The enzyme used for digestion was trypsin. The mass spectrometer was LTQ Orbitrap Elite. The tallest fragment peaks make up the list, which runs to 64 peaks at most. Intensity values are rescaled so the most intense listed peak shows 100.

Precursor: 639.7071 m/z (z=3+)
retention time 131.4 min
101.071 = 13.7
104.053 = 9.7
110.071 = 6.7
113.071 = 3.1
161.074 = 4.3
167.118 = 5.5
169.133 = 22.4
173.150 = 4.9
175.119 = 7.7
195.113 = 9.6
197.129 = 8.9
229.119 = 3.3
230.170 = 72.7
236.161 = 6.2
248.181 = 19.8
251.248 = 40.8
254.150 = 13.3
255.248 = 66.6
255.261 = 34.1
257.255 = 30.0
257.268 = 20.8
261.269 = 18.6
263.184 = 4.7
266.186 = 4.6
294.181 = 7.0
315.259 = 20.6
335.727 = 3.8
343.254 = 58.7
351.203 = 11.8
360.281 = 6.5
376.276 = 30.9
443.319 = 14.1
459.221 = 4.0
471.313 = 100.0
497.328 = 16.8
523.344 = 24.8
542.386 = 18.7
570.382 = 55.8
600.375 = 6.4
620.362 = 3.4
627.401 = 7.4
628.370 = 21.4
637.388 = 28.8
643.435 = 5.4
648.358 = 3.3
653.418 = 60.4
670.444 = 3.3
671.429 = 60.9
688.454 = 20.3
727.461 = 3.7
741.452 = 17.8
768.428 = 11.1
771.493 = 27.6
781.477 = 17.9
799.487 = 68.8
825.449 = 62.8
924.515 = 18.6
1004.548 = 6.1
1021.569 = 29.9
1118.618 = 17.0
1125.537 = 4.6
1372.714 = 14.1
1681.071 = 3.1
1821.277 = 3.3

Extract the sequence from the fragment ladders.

The precursor has m/z 639.7071 and charge 3+, which gives a neutral mass of 1916.099 Da.

y series, C-terminal residue first, counted from water plus a proton (19.018):
y1 376.276: +357.258 = K(+229.16)
y2 523.344: +147.068 = F
y3 637.388: +114.044 = N
y4 768.428: +131.040 = M
y5 825.449: +57.021 = G
y6 924.515: +99.066 = V
y7 1021.569: +97.054 = P
y8 1118.618: +97.049 = P
Intact peptide (MH+) less the final y ion: 798.49 = an unassigned stretch

Stepping through the b ions from the N-terminus, beginning from a proton (1.007):
b1 343.254: +342.247 = L/I with the terminal +229.16
b2 471.313: +128.059 = Q
b3 570.382: +99.069 = V
b4 671.429: +101.047 = T
b5 799.487: +128.058 = Q

We match the spectrum to [TMT6plex]-LQVTQPPVGMNFK[TMT6plex], calculated mass 1916.096 Da. The mass differences alone cannot distinguish L from I.

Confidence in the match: confident, 99%
What each peak is: y1 (376.276) | y2 (523.344) | y3 (637.388) | y4 (768.428) | y5 (825.449) | y6 (924.515) | y7 (1021.569) | y8 (1118.618) | b1 (343.254) | b2 (471.313) | b3 (570.382) | b4 (671.429) | b5 (799.487) | y3-NH3 (620.362) | y7-NH3 (1004.548) | b4-H2O (653.418) | b5-H2O (781.477) | a1 (315.259) | a2 (443.319) | a3 (542.386) | a4 (643.435) | a5 (771.493) | int(PP-CO) (167.118) | int(PV-CO) (169.133) | int(PP) (195.113) | int(PV) (197.129) | int(PVG) (254.150) | int(PPV) (294.181) | int(PPVG) (351.203) | imm Q (101.071) | imm M (104.053) | tag ion (230.170)